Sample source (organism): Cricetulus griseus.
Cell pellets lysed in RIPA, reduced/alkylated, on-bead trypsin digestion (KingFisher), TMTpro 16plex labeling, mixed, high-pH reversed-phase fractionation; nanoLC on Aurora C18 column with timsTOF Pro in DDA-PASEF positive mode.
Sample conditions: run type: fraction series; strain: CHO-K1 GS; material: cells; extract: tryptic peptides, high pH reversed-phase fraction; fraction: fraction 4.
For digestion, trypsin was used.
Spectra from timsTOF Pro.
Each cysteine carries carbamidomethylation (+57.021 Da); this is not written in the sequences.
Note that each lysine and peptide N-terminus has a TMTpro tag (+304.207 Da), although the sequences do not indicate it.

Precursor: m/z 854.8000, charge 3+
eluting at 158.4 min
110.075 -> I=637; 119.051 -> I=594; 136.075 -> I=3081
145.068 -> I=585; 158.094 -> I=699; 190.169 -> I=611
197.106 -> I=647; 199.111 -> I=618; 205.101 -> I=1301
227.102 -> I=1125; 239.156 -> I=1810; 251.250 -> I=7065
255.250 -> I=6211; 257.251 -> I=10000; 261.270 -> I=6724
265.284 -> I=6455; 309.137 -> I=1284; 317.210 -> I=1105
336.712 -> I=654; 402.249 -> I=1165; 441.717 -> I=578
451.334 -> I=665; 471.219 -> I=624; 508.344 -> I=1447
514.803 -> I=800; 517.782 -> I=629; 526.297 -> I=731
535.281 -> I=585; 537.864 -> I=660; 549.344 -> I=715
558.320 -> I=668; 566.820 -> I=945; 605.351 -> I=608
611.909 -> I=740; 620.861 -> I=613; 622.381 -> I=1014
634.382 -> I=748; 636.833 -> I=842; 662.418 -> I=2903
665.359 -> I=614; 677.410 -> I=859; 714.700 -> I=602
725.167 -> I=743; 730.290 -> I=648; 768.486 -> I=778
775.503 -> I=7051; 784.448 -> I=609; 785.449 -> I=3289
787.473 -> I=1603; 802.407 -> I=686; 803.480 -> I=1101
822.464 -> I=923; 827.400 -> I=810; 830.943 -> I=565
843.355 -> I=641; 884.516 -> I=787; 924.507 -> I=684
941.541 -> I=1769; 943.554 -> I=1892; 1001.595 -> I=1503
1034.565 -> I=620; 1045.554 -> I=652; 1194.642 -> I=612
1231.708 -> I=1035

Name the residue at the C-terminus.
Lysine, written K.

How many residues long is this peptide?
Number of residues: 18.

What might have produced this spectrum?
1. MIILPEMVGSM[+15.9949]VGVYNGK (90%)
2. MIILPEM[+15.9949]VGSMVGVYNGK (5%)
The fragments leave the site open.

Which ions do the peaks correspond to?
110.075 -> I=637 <unassigned>; 119.051 -> I=594 <unassigned>; 136.075 -> I=3081 <Imm-Y>
145.068 -> I=585 <unassigned>; 158.094 -> I=699 <unassigned>; 190.169 -> I=611 <unassigned>
197.106 -> I=647 <unassigned>; 199.111 -> I=618 <unassigned>; 205.101 -> I=1301 <unassigned>
227.102 -> I=1125 <unassigned>; 239.156 -> I=1810 <unassigned>; 251.250 -> I=7065 <unassigned>
255.250 -> I=6211 <unassigned>; 257.251 -> I=10000 <unassigned>; 261.270 -> I=6724 <unassigned>
265.284 -> I=6455 <unassigned>; 309.137 -> I=1284 <unassigned>; 317.210 -> I=1105 <unassigned>
336.712 -> I=654 <unassigned>; 402.249 -> I=1165 <unassigned>; 441.717 -> I=578 <unassigned>
451.334 -> I=665 <unassigned>; 471.219 -> I=624 <unassigned>; 508.344 -> I=1447 <y2>
514.803 -> I=800 <unassigned>; 517.782 -> I=629 <unassigned>; 526.297 -> I=731 <unassigned>
535.281 -> I=585 <unassigned>; 537.864 -> I=660 <unassigned>; 549.344 -> I=715 <b2>
558.320 -> I=668 <unassigned>; 566.820 -> I=945 <unassigned>; 605.351 -> I=608 <y3-NH3>
611.909 -> I=740 <unassigned>; 620.861 -> I=613 <unassigned>; 622.381 -> I=1014 <y3>
634.382 -> I=748 <unassigned>; 636.833 -> I=842 <unassigned>; 662.418 -> I=2903 <b3>
665.359 -> I=614 <unassigned>; 677.410 -> I=859 <unassigned>; 714.700 -> I=602 <unassigned>
725.167 -> I=743 <unassigned>; 730.290 -> I=648 <unassigned>; 768.486 -> I=778 <unassigned>
775.503 -> I=7051 <b4>; 784.448 -> I=609 <unassigned>; 785.449 -> I=3289 <y4>
787.473 -> I=1603 <unassigned>; 802.407 -> I=686 <unassigned>; 803.480 -> I=1101 <unassigned>
822.464 -> I=923 <unassigned>; 827.400 -> I=810 <unassigned>; 830.943 -> I=565 <unassigned>
843.355 -> I=641 <unassigned>; 884.516 -> I=787 <y5>; 924.507 -> I=684 <y6-NH3>
941.541 -> I=1769 <y6>; 943.554 -> I=1892 <unassigned>; 1001.595 -> I=1503 <b6>
1034.565 -> I=620 <unassigned>; 1045.554 -> I=652 <unassigned>; 1194.642 -> I=612 <unassigned>
1231.708 -> I=1035 <b8>

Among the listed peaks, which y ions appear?
y2, y3, y4, y5 and y6.

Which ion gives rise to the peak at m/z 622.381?
The identity of the m/z 622.381 peak is y3: the last 3 residues (NGK), charge 1+.